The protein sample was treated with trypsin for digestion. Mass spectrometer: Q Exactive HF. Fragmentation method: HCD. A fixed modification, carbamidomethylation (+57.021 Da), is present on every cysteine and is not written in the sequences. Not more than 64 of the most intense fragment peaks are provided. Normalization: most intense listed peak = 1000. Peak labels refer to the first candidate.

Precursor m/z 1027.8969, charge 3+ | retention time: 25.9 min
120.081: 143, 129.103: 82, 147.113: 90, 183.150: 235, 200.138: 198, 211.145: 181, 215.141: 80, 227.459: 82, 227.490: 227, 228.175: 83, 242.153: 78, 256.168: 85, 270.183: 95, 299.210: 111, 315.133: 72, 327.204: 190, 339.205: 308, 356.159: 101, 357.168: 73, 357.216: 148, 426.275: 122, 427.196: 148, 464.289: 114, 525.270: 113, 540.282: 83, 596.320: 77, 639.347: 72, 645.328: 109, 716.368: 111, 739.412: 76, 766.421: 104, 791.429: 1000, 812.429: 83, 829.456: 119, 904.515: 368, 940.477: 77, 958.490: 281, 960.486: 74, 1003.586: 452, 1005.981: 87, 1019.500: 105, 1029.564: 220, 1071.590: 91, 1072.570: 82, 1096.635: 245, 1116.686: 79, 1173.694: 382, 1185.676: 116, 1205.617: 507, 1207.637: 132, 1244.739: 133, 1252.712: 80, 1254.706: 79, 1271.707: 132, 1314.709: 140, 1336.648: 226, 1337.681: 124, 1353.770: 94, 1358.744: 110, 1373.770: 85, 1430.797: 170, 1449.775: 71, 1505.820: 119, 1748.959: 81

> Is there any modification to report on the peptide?
No, nothing to report.

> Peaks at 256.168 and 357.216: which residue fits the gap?
Subtraction gives 101.048, which matches the residue mass of threonine (T) (101.048).

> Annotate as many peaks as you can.
y7 = 791.429, y9 = 1003.586, y11 = 1173.694, y8 = 904.515, b4-H2O = 339.205, b10 = 958.490, internal PI-CO = 183.150, internal PI = 211.145, y14 = 1430.797, b4 = 357.216, immonium F = 120.081, y25++ = 1314.709, y12 = 1244.739, y29++ = 1505.820, y4 = 464.289, internal PIQGE = 525.270, internal PTEGFL = 645.328, internal GIV = 270.183, b11 = 1071.590, y1 = 147.113, y13 = 1373.770, b3 = 256.168, a3 = 228.175, y1-H2O = 129.103, internal IT = 215.141, y10 = 1116.686, internal IQ = 242.153, b10-H2O = 940.477, internal QGE = 315.133

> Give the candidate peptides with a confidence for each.
AAITPNTAAFLIEPIQGEAGIVIPTEGFLK
Certainty: secure, 98%
Competing matches: none close

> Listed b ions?
b3, b4, b10 and b11.

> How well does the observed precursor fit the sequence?
From the calculated m/z, 1027.9005, an error of -3.5 ppm follows.

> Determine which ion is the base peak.
Ion: y7. m/z: 791.429. Corresponds to the last 7 residues (PTEGFLK), charge 1+.

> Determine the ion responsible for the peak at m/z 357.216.
Assignment for m/z 357.216: b4, i.e. the first 4 residues (AAIT), charge 1+.